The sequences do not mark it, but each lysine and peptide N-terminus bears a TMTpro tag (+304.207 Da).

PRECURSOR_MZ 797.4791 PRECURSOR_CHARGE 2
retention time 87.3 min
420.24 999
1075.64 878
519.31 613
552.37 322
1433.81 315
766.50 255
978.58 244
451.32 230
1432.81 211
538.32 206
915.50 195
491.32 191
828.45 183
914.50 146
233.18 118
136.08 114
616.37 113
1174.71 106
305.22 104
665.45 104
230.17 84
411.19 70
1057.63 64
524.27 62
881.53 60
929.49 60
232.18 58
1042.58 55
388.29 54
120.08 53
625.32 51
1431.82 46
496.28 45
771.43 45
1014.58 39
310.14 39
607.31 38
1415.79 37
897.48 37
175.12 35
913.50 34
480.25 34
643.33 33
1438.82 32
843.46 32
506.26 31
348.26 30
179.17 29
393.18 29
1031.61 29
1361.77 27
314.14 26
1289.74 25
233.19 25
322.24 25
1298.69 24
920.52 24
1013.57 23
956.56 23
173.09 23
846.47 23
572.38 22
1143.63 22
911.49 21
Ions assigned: 451.32 (y1), 552.37 (y2), 665.45 (y3), 766.50 (y4), 881.53 (y5), 978.58 (y6), 1075.64 (y7), 538.32 (y7^2+), 1174.71 (y8), 420.24 (b1), 519.31 (b2), 616.37 (b3), 828.45 (b5), 929.49 (b6), 1042.58 (b7), 1143.63 (b8), 1057.63 (y7-H2O), 911.49 (b6-H2O), 491.32 (a2), 310.14 (internal-PPD), 314.14 (internal-PDT), 411.19 (internal-PPDT), 524.27 (internal-PPDTI), 625.32 (internal-PPDTIT), 305.22 (whole tag)
Sequence: DVPPDTITK
ID confidence: 0.99
Chemical formula: C59[13C]14H122N12[15N]4O22
Monoisotopic mass: 1592.9271 Da
Precursor error: +10.4 ppm
Matched intensity: 69%
From protein: Leucine-rich repeat-containing protein 7 (Lrrc7, Q80TE7)
Organism: Mus musculus
Neutral mass: 1592.944 Da
Order not fixed by the main ion series: none

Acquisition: The origin of the sample is Mus musculus. Conditions of this sample: run type: fraction series; material: hippocampus; fraction: 34. Proteolysis: trypsin. Acquisition: HCD on Orbitrap Exploris 480.